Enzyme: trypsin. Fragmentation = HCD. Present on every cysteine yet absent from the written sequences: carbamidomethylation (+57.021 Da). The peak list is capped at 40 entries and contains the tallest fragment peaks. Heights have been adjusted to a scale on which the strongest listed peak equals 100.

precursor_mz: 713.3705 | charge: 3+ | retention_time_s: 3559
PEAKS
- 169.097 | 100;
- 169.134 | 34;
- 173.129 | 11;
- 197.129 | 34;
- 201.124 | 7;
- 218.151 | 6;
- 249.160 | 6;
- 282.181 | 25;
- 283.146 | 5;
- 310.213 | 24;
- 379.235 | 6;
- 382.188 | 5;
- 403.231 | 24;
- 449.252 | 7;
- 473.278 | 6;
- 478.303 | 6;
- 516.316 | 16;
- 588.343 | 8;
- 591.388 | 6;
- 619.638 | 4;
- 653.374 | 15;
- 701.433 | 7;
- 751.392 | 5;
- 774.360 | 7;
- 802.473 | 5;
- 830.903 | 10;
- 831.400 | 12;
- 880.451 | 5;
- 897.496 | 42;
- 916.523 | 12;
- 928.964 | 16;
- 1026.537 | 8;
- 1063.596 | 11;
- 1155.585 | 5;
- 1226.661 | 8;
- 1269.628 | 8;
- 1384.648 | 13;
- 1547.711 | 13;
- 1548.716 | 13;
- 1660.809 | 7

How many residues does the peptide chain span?
19 residues in total.

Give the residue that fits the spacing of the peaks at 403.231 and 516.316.
The match is leucine or isoleucine (L/I): gap 113.085, residue mass 113.084.

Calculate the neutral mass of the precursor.
With 1.00728 as the proton mass, (m/z − 1.00728) × 3 = 2137.090 Da.

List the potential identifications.
* PALPVLYDNEEPFHIGQAK, 0.99

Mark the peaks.
218.151 y2+
403.231 y4+
516.316 y5+
653.374 y6+
897.496 y8+
449.252 y8++
1026.537 y9+
1155.585 y10+
1269.628 y11+
1384.648 y12+
1547.711 y13+
774.360 y13++
1660.809 y14+
830.903 y14++
928.964 y16++
169.097 b2+
282.181 b3+
379.235 b4+
478.303 b5+
591.388 b6+
201.124 y2-NH3+
169.134 int(PV-CO)
197.129 int(PV)
310.213 int(LPV)
382.188 int(PFH)
473.278 int(PVLY)
831.400 y14++ M+1
1548.716 y13+ M+1

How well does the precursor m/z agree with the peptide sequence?
That is an error of +2.5 ppm, since the calculated m/z is 713.3687.

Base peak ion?
m/z 169.097 is b2+: the first 2 residues (PA), charge 1+.